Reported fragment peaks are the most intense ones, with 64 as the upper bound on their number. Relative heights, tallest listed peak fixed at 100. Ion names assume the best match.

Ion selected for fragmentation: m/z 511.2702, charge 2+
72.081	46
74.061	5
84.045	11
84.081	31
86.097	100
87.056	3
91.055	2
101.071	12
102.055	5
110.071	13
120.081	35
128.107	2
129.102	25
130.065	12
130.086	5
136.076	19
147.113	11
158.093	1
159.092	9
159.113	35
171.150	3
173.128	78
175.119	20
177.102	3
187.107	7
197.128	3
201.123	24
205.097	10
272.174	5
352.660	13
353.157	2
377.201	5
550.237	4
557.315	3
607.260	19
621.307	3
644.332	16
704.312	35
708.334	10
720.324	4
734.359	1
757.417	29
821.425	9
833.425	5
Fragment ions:
m/z 72.081: V immonium
m/z 74.061: a1
m/z 84.045: E-H2O immonium
m/z 86.097: L/I immonium
m/z 102.055: E immonium
m/z 158.093: y1-NH3
m/z 173.128: a2
m/z 175.119: y1
m/z 201.123: b2
m/z 621.307: y5
m/z 644.332: y6-CH4SO
m/z 708.334: y6
m/z 757.417: y7-CH4SO
m/z 821.425: y7
Assignment: TVLSGLM(+15.99)ER (prob. 0.98)
Modifications: oxidation on M7 | Chemical formula: C42H76N12O15S | Error: -1.5 ppm | Bonds covered: 4 of 8 | Neutral mass: 1020.526 Da | Order not fixed by the main ion series: T1-V2, G5-E8

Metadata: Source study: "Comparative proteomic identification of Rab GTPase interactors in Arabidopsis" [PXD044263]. organism=Arabidopsis thaliana. Sample conditions: strain: Col-0; material: roots; treatment: naphthyl acetic acid; dose: 5 µM; time: 3 days after treatment (17 days growth); medium: 0.3x Murashige and Skoog, 1% sucrose, liquid; extract: anti-GFP co-immunoprecipitation of crosslinked microsomes. Proteolytic enzyme: trypsin. MS/MS acquired on Q Exactive.